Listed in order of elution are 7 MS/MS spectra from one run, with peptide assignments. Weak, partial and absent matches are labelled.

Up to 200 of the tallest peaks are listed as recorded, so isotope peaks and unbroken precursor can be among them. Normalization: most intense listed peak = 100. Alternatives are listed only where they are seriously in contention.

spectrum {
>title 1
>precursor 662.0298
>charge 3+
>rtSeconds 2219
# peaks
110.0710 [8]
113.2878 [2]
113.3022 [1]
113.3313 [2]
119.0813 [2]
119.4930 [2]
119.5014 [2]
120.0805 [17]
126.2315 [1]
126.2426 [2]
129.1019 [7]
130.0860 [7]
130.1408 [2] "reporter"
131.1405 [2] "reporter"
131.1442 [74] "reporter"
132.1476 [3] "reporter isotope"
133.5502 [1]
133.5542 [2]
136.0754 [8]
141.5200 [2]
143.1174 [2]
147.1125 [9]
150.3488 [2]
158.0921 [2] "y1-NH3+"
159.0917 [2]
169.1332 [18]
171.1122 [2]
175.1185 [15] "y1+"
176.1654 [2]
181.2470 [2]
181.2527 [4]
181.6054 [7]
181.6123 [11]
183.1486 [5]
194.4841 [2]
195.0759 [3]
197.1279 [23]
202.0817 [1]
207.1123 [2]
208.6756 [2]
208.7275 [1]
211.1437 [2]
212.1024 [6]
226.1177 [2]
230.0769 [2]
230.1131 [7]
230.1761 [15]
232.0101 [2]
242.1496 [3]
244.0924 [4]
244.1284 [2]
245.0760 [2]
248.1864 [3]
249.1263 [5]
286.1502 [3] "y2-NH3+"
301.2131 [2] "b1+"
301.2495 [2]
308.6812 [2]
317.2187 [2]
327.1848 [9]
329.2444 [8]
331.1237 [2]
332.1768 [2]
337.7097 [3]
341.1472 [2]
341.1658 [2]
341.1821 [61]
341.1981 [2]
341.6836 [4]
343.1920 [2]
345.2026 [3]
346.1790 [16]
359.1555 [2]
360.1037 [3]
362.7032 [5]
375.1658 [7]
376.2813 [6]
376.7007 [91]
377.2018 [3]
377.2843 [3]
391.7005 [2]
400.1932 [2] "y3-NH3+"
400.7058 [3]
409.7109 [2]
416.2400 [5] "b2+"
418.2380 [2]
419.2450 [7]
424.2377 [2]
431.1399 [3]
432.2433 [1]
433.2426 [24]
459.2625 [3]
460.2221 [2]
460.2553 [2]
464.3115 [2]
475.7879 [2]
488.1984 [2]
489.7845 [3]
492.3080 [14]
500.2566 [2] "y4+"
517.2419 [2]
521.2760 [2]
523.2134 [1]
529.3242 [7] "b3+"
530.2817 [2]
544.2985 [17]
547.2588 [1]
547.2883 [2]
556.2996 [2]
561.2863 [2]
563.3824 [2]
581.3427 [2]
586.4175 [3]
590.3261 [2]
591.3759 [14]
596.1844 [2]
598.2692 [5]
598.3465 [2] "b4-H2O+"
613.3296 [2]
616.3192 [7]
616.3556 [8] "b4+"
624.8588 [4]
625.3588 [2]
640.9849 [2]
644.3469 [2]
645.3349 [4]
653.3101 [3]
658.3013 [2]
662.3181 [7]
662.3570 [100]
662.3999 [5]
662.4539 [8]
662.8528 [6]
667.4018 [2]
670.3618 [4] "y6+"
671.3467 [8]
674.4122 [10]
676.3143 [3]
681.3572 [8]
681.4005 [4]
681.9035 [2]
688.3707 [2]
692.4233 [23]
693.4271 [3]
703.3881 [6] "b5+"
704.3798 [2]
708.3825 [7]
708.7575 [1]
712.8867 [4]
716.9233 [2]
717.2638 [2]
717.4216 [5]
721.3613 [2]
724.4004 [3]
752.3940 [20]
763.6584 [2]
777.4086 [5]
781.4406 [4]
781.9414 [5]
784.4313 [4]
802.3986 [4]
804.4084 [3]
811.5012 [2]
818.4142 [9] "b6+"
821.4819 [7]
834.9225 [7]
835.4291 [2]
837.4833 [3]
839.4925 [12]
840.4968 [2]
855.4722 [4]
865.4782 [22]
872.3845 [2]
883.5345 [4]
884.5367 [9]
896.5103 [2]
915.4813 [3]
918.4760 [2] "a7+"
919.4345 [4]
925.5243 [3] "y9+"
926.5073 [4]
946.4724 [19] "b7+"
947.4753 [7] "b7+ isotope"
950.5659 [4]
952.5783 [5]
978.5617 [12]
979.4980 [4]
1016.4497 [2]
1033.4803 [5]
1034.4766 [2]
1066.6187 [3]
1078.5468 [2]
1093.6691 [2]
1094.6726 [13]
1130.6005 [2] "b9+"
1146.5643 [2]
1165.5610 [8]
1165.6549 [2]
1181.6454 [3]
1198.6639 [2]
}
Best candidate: [+229.1629]-ADISSDQIAAIGIT[-18.0106]NQR, probability 0.35; none of these, probability 0.65

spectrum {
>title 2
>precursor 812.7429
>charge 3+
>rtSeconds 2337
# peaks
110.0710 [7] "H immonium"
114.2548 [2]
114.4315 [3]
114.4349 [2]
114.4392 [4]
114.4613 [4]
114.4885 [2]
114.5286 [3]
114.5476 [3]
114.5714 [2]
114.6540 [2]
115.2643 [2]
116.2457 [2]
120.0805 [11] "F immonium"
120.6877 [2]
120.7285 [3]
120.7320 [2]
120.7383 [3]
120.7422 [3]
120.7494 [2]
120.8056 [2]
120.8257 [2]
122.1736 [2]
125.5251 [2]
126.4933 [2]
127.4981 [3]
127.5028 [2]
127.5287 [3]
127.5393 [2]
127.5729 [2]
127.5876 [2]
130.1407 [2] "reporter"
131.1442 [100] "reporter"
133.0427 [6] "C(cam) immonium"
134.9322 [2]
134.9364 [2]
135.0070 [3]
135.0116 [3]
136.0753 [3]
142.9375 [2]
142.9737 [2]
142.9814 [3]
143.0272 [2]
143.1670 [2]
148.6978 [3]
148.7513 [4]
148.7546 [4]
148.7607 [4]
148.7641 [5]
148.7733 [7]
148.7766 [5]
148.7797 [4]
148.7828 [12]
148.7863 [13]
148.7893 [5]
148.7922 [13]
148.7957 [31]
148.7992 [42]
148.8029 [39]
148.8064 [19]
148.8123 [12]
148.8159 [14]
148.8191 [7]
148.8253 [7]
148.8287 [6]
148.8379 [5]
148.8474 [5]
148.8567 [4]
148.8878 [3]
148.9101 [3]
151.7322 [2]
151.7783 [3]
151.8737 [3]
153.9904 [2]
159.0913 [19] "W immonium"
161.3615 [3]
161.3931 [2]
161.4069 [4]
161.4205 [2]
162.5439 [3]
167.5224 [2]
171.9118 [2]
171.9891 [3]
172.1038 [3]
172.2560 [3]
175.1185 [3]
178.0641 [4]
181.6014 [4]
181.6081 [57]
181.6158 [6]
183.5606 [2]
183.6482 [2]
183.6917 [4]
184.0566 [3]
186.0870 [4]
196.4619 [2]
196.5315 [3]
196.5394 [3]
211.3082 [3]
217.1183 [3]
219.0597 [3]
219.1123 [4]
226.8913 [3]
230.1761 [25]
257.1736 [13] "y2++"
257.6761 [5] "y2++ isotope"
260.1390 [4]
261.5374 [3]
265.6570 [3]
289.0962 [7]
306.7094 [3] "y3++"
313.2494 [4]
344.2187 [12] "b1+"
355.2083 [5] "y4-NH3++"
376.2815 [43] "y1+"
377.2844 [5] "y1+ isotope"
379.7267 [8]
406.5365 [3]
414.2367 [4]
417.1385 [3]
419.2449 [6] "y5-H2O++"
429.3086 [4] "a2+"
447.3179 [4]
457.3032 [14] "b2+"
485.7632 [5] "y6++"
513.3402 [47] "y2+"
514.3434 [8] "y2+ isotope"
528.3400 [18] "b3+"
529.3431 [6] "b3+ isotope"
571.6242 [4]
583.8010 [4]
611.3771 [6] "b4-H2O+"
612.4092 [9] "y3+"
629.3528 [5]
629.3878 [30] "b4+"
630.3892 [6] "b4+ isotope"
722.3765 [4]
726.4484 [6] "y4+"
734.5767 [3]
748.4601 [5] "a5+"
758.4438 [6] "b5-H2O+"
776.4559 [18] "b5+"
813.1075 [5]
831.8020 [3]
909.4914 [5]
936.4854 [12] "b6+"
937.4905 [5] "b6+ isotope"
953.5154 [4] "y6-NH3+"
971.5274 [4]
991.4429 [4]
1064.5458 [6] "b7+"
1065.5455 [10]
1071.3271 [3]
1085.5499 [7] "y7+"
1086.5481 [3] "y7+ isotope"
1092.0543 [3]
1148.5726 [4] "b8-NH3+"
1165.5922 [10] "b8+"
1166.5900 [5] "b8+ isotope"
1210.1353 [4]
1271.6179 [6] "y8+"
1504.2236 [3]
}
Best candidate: [+229.1629]-NLATFC[+57.0215]QTWDDENVHK[+229.1629], probability 0.99

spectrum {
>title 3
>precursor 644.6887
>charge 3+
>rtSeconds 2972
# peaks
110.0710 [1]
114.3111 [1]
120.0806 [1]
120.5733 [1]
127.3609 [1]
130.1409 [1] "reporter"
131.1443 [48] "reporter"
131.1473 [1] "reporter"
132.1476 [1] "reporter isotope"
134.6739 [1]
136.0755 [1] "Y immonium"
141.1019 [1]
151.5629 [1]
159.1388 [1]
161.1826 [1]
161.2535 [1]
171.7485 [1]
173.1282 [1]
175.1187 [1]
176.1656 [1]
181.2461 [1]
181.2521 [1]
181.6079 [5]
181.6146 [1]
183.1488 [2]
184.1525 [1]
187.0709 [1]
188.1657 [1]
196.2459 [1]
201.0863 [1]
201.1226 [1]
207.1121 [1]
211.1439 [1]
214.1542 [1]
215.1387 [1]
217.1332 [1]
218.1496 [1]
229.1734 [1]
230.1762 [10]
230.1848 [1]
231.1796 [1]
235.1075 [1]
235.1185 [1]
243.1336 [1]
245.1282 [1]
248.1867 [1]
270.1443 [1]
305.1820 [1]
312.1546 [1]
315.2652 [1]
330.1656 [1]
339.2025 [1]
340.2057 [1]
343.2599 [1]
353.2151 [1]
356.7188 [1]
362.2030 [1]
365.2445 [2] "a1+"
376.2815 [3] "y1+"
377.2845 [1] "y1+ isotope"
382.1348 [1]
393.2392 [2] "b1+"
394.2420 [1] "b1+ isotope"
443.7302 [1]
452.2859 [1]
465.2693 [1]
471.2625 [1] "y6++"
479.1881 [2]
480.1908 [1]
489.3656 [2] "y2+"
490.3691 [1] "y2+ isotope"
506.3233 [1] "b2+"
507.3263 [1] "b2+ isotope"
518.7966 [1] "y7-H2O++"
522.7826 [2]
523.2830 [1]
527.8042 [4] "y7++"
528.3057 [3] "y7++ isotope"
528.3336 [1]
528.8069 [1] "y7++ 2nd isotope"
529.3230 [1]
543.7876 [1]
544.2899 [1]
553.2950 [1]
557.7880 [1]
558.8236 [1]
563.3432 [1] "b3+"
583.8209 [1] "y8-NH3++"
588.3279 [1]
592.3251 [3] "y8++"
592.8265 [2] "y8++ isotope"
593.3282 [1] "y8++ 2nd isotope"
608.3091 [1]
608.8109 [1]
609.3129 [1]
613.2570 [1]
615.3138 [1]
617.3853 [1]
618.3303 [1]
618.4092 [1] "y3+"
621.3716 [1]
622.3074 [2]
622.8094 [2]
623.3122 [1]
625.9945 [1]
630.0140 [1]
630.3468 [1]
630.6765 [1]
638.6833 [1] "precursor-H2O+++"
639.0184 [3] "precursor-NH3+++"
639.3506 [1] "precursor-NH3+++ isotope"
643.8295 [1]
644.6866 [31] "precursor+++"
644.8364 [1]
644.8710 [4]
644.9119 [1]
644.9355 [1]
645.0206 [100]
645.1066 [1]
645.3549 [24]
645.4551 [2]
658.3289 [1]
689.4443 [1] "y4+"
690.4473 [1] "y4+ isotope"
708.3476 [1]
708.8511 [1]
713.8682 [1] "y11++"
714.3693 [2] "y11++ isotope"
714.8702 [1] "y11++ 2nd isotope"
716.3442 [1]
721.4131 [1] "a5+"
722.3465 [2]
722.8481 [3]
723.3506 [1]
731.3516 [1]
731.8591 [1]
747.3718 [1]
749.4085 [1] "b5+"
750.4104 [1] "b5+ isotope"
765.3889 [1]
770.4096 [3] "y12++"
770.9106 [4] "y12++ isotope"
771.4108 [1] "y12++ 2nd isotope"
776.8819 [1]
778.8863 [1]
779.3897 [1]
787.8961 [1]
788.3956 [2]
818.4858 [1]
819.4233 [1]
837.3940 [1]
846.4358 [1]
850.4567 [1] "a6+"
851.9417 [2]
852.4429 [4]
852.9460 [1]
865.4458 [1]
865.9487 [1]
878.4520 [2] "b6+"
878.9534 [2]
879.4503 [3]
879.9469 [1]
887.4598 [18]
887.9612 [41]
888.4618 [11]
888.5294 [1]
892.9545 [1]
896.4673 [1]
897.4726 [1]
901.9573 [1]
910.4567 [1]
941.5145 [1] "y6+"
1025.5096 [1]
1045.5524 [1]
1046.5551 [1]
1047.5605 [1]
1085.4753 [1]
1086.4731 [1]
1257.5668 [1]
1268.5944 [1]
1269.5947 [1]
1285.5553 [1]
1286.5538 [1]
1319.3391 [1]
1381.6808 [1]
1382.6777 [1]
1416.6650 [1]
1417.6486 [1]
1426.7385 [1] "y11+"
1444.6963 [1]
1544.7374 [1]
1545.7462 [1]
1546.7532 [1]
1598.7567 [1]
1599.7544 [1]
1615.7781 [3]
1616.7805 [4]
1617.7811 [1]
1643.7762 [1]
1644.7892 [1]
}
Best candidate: [+229.1629]-YLGGEELTEAEIK[+229.1629] with a sodium ion in place of a proton (+21.982 Da) (unlocalised), probability 0.90

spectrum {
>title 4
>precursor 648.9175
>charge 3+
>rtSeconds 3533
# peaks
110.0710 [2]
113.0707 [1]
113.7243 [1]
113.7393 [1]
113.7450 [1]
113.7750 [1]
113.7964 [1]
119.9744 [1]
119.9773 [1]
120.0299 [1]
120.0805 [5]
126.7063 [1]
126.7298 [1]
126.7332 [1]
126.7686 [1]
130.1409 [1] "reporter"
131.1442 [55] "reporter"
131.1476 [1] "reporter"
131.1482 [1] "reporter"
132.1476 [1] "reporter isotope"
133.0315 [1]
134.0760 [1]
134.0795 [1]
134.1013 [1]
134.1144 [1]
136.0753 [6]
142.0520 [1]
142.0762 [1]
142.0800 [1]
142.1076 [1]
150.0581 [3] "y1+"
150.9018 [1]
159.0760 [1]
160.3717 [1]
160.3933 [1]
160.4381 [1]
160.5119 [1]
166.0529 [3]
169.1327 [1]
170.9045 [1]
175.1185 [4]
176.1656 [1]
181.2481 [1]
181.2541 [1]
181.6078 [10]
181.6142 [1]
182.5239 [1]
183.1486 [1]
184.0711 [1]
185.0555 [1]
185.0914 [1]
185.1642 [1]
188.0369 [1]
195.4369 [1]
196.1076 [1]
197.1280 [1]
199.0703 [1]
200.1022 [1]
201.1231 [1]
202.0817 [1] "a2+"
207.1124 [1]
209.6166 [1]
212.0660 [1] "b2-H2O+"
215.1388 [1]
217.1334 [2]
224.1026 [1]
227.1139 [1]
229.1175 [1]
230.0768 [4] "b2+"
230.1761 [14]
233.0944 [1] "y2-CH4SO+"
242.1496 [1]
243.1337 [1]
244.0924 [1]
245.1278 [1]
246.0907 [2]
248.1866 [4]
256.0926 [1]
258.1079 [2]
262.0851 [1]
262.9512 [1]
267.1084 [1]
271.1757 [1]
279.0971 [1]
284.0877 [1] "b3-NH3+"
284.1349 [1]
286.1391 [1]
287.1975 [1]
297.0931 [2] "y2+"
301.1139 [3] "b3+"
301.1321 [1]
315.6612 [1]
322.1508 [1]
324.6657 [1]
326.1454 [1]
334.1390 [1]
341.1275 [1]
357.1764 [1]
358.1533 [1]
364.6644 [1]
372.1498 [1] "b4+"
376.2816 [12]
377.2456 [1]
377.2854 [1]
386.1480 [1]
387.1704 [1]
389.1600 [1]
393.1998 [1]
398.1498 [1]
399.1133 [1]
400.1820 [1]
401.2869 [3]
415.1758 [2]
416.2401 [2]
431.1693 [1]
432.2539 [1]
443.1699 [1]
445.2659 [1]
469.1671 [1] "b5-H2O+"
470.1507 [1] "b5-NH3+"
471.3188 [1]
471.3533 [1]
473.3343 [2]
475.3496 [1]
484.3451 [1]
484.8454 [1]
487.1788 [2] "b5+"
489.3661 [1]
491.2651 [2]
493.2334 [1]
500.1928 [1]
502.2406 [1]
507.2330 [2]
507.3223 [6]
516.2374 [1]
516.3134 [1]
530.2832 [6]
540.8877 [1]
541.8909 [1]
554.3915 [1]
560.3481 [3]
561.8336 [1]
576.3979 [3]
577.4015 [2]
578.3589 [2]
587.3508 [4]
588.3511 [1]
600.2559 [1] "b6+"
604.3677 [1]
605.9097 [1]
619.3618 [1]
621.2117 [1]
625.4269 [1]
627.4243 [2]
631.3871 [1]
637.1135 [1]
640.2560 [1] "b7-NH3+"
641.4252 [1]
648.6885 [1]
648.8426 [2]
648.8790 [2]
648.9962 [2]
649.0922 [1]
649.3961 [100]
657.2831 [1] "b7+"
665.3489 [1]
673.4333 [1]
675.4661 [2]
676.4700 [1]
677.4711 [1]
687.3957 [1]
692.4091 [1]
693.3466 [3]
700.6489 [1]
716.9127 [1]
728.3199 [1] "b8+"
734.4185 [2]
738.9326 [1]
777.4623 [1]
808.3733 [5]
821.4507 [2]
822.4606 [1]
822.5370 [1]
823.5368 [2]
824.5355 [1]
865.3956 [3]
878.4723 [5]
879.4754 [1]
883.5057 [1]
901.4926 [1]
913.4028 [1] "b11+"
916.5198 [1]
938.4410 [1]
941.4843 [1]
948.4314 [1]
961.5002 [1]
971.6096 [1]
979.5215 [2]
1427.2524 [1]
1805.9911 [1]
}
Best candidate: NDAADLGAAGGMGGMGGMGGM[+15.9949]M, probability 0.50; NDAADLGAAGGMGGMGGMGGMM[+15.9949], probability 0.20; none of these, probability 0.30
Same sequence; the site is what is uncertain.

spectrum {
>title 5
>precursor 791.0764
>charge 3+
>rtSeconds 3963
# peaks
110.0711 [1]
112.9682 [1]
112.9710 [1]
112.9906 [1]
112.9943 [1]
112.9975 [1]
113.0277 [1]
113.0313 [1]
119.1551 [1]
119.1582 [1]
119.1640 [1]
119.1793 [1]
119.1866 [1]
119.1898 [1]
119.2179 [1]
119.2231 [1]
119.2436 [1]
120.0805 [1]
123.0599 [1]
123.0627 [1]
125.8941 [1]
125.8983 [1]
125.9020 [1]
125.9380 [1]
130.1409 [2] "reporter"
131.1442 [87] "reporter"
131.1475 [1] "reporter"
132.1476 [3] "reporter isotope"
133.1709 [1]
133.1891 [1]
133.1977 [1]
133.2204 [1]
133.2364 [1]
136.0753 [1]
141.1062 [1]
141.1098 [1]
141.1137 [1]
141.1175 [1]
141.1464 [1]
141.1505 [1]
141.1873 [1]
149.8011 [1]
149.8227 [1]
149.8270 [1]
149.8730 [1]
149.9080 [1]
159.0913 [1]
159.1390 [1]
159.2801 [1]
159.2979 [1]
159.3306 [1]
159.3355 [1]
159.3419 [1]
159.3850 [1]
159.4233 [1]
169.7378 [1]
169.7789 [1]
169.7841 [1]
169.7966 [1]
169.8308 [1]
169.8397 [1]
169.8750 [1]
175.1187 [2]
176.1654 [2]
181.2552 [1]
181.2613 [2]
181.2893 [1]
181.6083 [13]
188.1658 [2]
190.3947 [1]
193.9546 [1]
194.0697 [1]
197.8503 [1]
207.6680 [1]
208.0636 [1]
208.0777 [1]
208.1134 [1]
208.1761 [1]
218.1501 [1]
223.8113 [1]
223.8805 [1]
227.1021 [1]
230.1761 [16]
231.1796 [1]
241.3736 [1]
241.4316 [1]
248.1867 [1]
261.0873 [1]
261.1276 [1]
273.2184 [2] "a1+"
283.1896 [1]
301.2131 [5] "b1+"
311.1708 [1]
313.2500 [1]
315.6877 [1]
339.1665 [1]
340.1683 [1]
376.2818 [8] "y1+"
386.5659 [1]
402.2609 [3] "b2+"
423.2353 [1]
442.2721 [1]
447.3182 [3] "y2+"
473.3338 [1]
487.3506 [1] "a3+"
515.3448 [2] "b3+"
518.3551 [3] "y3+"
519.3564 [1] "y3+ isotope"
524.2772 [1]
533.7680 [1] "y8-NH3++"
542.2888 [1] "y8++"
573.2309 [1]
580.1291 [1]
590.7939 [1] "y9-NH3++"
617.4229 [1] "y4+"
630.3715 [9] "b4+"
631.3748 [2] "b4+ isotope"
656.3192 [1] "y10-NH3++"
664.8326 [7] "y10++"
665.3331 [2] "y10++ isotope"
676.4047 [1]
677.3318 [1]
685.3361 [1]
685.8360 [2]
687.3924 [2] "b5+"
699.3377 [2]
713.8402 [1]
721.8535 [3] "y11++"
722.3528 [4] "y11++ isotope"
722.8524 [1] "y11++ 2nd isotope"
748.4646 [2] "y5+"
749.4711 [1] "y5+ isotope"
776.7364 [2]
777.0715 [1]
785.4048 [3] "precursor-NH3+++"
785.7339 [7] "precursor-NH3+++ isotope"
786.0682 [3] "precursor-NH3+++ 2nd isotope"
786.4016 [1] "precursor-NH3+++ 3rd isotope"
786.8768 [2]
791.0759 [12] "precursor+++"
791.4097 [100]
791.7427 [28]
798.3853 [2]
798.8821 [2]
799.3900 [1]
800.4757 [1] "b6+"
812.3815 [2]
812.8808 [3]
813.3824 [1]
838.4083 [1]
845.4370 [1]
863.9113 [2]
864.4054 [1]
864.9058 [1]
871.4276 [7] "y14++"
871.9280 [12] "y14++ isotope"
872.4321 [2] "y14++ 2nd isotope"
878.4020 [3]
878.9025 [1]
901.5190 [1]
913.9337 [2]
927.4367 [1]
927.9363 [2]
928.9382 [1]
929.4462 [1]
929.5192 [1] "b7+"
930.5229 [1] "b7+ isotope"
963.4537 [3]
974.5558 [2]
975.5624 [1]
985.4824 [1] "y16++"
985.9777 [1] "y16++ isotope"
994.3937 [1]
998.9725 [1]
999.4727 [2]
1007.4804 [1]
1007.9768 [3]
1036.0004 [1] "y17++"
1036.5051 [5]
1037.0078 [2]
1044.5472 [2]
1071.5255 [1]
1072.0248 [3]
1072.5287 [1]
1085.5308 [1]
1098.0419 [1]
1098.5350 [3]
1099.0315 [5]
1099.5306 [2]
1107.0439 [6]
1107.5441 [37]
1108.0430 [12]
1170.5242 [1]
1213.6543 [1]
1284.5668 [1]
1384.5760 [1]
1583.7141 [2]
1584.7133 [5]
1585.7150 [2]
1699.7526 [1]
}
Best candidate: [+229.1629]-ATIDGLENMNSPEMVAAK[+229.1629] with a sodium ion in place of a proton (+21.982 Da); the site is not settled, probability 0.90

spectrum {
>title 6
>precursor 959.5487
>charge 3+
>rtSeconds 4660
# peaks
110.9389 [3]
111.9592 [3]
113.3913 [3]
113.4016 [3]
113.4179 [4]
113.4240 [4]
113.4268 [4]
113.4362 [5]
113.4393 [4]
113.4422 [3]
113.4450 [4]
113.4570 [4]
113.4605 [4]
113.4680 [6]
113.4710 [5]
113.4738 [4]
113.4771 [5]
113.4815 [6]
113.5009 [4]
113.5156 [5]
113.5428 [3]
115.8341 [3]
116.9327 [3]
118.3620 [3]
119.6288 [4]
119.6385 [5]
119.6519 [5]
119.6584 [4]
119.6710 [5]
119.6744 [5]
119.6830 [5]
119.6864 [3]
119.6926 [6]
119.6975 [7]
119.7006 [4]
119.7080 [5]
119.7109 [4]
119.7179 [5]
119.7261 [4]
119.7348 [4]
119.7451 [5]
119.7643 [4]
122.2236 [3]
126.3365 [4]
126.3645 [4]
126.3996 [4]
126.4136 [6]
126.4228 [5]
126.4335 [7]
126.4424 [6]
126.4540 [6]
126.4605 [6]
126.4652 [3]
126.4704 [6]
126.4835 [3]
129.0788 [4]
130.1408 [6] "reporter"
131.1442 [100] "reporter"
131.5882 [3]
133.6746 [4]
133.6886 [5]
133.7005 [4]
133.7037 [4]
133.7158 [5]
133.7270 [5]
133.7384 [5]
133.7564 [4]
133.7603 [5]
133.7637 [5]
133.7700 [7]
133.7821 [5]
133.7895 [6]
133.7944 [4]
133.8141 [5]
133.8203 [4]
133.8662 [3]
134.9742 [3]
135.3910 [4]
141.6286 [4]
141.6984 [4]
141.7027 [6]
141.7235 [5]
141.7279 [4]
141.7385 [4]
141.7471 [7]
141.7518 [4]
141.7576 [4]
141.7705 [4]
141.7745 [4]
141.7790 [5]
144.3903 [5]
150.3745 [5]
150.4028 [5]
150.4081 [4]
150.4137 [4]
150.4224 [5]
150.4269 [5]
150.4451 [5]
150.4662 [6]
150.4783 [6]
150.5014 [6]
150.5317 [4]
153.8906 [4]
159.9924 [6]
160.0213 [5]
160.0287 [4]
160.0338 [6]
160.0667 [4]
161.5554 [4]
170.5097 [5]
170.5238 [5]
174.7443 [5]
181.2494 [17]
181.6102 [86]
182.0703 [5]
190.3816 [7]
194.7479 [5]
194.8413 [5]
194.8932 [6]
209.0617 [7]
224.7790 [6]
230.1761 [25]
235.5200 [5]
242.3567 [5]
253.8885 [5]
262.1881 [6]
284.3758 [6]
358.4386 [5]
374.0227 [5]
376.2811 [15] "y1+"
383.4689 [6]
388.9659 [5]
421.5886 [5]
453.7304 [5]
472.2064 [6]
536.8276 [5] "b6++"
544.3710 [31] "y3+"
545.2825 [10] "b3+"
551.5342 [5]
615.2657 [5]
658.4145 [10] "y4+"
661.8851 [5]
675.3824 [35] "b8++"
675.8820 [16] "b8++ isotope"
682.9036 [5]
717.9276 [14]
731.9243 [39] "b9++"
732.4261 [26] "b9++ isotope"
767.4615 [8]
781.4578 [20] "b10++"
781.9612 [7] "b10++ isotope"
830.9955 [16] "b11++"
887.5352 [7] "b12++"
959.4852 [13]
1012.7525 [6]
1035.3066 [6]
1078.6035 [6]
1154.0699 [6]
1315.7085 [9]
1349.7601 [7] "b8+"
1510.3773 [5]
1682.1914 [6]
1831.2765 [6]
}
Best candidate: [+229.1629]-EADK[+229.1629]LGYNLVVLDSQNNPAK[+229.1629] at M+1, probability 0.75; [+229.1629]-EADK[+229.1629]LGYNLVVLDSQN[+0.9840]NPAK[+229.1629], probability 0.20
A deamidated peptide is hard to tell from a heavier isotope of the unmodified one.

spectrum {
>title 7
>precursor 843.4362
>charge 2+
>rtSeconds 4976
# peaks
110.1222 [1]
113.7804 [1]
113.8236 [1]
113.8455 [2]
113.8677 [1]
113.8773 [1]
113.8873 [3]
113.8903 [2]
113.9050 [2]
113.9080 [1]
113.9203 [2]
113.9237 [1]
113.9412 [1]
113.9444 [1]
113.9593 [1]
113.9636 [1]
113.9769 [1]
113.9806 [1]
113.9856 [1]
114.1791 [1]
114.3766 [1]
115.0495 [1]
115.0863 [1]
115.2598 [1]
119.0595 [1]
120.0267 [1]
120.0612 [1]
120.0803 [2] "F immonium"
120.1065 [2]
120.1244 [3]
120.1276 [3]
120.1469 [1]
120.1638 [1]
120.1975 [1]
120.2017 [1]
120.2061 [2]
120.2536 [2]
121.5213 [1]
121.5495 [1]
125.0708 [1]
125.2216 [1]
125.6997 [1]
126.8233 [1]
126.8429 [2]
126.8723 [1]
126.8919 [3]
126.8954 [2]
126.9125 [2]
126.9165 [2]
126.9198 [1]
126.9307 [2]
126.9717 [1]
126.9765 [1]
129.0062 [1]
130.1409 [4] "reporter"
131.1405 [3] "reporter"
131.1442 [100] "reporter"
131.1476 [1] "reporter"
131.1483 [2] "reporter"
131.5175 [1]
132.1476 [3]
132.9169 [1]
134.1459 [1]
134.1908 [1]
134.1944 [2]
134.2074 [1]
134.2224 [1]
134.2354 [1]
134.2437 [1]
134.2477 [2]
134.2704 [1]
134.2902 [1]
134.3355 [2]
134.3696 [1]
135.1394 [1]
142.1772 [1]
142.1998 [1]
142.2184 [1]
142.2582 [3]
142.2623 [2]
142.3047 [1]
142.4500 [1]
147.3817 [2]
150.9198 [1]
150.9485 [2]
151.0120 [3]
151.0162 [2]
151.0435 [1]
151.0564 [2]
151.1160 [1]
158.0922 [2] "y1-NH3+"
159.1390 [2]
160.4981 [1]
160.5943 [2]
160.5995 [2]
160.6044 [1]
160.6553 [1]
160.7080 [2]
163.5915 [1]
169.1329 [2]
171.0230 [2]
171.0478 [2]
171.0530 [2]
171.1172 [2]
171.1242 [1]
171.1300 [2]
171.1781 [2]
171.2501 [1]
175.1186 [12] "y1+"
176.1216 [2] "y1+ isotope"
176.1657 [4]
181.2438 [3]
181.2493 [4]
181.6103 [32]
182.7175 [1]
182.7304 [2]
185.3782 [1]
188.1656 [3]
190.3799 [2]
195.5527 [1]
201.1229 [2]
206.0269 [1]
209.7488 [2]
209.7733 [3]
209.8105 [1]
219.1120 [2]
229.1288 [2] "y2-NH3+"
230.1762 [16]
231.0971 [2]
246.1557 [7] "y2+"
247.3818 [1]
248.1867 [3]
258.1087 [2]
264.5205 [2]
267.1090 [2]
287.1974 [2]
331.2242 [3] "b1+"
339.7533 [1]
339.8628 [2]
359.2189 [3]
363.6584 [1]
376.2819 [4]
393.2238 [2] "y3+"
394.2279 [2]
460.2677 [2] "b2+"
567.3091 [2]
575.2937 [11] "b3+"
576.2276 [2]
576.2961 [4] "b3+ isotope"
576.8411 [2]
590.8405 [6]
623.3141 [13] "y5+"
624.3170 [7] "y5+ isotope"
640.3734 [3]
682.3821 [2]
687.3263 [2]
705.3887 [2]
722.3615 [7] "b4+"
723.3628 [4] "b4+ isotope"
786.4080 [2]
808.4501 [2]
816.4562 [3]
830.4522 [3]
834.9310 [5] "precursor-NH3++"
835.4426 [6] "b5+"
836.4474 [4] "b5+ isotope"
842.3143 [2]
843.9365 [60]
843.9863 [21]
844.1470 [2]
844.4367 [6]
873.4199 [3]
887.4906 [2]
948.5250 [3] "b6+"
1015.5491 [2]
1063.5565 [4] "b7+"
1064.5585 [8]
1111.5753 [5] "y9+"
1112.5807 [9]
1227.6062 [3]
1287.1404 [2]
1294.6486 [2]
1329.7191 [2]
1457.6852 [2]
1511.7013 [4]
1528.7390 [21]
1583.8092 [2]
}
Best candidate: [+229.1629]-TEDFLLDTEFAR, probability 0.99

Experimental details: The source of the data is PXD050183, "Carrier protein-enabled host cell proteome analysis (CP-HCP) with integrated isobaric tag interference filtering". Organism(s): Escherichia coli. Recorded for this sample: strain: DH5-alpha; material: cell lysate digest; medium: LB broth. Proteins were subjected to digestion with trypsin. Mass spectrometer: Orbitrap Fusion. Fragmentation method: HCD.